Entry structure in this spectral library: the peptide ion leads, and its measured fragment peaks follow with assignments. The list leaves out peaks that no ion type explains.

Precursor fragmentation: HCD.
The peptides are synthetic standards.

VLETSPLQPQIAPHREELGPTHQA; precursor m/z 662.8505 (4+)
BEGIN PEAKS
890.958   100% "y16^2+"
185.165   42% "a2"
339.203   31% "int PLQ"
213.160   28% "b2"
686.343   22% "y12^2+"
594.308   15% "y16^3+"
778.404   15% "y14^2+"
721.861   14% "y13^2+"
946.478   13% "y17-NH3^2+"
226.119   13% "int QP"
707.040   12% "y19^3+"
882.451   9% "y16-NH3^2+"
1060.059   8% "y19^2+"
211.144   8% "int PL"
610.294   8% "y6"
183.149   8% "int PL-CO"
512.273   7% "b5-H2O"
355.170   6% "y3"
426.234   6% "int SPLQ"
1371.687   6% "y12"
243.133   6% "int LE"
954.991   5% "y17^2+"
200.102   5% "y2-H2O"
842.431   5% "y15^2+"
110.072   5% "immonium H"
736.053   5% "y20^3+"
627.334   5% "b6"
723.378   5% "y7"
342.203   5% "b3"
530.281   5% "b5"
410.238   5% "int PQIA"
1011.526   4% "y18^2+"
945.986   4% "y17-H2O^2+"
185.092   4% "int SP"
833.925   4% "y15-NH3^2+"
677.332   4% "y12-H2O^2+"
218.113   4% "y2"
553.273   3% "y5"
201.087   3% "y2-NH3"
215.139   3% "int LE-CO"
833.431   3% "y15-H2O^2+"
740.417   3% "b7"
769.888   3% "y14-NH3^2+"
881.961   3% "y16-H2O^2+"
298.175   3% "int SPL"
1103.576   3% "y20^2+"
1442.715   3% "y13"
END PEAKS
Confidence: 0.99

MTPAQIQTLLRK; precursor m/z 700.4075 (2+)
BEGIN PEAKS
584.364   100% "y10^2+"
1167.721   30% "y10"
758.488   24% "y6"
297.155   24% "int PAQ"
871.571   23% "y7"
999.629   16% "y8"
205.100   15% "a2"
630.428   13% "y5"
1070.667   11% "y9"
575.852   10% "y10-NH3^2+"
233.095   10% "b2"
634.888   10% "y11^2+"
169.097   8% "int PA"
491.808   7% "y8-NH3^2+"
535.836   7% "y9^2+"
500.319   6% "y8^2+"
691.401   6% "parent-H2O^2+"
141.102   6% "int PA-CO"
410.239   5% "int PAQI"
129.102   4% "y1-H2O"
303.213   4% "y2"
416.297   4% "y3"
529.382   4% "y4"
575.360   3% "y10-H2O^2+"
982.606   3% "y8-NH3"
491.313   3% "y8-H2O^2+"
538.300   2% "int PAQIQ"
741.461   2% "y6-NH3"
147.113   2% "y1"
740.483   2% "y6-H2O"
312.136   2% "b3-H2O"
529.246   2% "b5"
242.150   2% "int QI"
401.186   2% "b4"
1150.688   2% "y10-NH3"
270.146   1% "int TPA"
624.319   1% "b6-H2O"
1053.636   1% "y9-NH3"
398.203   1% "int TPAQ"
200.103   1% "int AQ"
END PEAKS
Confidence: 0.99